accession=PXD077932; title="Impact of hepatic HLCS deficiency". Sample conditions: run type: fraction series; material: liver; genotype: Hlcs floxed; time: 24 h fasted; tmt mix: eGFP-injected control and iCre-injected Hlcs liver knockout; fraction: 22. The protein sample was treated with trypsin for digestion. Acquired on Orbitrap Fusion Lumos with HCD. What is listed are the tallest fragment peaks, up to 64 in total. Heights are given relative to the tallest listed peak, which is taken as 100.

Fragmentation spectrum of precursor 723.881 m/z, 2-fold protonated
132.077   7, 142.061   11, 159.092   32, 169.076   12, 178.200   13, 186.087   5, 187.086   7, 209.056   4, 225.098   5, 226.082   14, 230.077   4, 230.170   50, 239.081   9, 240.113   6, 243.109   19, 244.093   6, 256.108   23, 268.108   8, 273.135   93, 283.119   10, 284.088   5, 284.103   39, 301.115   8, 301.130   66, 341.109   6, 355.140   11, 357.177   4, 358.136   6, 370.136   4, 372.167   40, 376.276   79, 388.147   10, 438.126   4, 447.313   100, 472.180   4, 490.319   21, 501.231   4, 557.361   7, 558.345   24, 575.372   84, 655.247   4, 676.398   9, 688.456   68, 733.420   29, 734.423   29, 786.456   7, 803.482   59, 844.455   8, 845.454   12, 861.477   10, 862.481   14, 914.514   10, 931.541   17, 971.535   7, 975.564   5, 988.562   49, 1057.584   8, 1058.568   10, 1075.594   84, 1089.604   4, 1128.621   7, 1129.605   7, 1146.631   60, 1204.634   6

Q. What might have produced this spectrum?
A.
1. NWASGQDLQAK[TMT6plex] - secure, 99%

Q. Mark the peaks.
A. 447.313 y2, 273.135 a2, 1075.594 y8, 575.372 y3, 376.276 y1, 688.456 y4, 301.130 b2, 1146.631 y9, 803.482 y5, 230.170 intact tag, 988.562 y7, 372.167 b3, 284.103 b2-NH3, 159.092 Imm-W, 558.345 y3-NH3, 931.541 y6, 355.140 b3-NH3, 914.514 y6-NH3, 1058.568 y8-NH3, 388.147 internal SGQD, 283.119 b2-H2O, 301.115 internal GQD, 1057.584 y8-H2O, 557.361 y3-H2O, 971.535 y7-NH3, 1128.621 y9-H2O, 786.456 y5-NH3, 1129.605 y9-NH3, 244.093 internal QD, 186.087 internal GQ, 357.177 internal QDL

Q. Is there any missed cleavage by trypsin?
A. No, none.

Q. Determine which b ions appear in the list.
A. b2 and b3.

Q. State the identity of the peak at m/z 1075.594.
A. The signal at m/z 1075.594 is annotated y8: the last 8 residues (SGQDLQAK), charge 1+.

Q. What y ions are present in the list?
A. y1, y2, y3, y4, y5, y6, y7, y8 and y9.